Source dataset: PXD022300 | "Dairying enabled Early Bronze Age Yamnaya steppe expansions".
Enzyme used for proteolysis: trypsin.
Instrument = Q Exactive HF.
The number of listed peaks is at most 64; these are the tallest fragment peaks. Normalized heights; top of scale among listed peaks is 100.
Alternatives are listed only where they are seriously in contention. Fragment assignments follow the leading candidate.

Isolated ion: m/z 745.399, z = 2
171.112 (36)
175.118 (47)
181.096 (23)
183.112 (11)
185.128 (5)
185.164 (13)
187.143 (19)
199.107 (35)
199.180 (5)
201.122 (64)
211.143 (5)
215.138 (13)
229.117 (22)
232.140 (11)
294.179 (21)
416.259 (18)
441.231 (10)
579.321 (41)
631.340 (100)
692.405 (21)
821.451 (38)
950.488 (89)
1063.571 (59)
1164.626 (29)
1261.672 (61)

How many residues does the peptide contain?
13 residues long.

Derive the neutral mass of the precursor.
1488.783 Da, i.e. (m/z − 1.00728) × 2.

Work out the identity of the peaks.
y1 (175.12), y2 (232.14), y4 (416.26), y5 (579.32), y6 (692.41), y7 (821.45), y8 (950.49), y9 (1063.57), y10 (1164.63), y11 (1261.67), y11++ (631.34), b2 (229.12), a2 (201.12), int(LG) (171.11), int(PT-H2O) (181.10), int(AL) (185.13), int(TI-CO) (187.14), int(PT) (199.11), int(TI) (215.14), int(PTIE) (441.23)

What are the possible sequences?
EVPTIEQ[Deamidated]LYALGR (99%)

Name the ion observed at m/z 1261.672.
The ion y11 accounts for m/z 1261.672: the last 11 residues (PTIEQLYALGR), charge 1+.